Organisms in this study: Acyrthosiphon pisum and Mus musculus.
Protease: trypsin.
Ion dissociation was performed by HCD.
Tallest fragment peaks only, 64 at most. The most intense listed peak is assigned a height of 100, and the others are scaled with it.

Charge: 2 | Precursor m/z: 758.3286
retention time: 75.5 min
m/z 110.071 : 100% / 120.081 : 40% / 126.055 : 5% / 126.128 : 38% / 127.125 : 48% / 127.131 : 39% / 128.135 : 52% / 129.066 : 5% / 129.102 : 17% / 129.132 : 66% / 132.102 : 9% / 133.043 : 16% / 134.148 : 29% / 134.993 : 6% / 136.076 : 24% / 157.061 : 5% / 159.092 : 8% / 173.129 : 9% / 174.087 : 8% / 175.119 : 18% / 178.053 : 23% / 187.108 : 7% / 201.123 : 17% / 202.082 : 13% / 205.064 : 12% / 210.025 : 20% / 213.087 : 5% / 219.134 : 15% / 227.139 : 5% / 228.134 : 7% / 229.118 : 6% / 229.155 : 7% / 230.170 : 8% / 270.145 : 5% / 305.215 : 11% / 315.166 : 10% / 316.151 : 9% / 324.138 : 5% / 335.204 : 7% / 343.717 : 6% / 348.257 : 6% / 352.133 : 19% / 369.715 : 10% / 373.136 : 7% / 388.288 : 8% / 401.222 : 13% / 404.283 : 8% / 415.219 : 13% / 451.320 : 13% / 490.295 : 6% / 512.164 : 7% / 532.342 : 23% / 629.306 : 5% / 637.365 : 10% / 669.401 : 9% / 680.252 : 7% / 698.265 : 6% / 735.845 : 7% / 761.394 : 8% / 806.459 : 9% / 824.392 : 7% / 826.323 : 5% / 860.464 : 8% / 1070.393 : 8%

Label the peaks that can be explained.
120.081 imm(F)
352.133 b3
201.123 y2-H2O
133.043 imm(C(cam))
219.134 y2
205.064 b2
315.166 y3-H2O
316.151 y3-NH3
132.102 y1
1070.393 b9
680.252 b6-H2O
512.164 b4
698.265 b6
324.138 a3
826.323 b7

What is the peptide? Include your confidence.
  M(ox)GFC(cam)SVQEDINSL	99%

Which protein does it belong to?
Hydroxymethylglutaryl-CoA synthase, mitochondrial (Hmgcs2, P54869, Mus musculus), residues 93 to 105.

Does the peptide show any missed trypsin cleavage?
None.

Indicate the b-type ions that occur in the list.
b2, b3, b4, b6, b7 and b9.

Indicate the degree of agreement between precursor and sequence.
The error is +3.0 ppm, given a calculated m/z of 758.3263.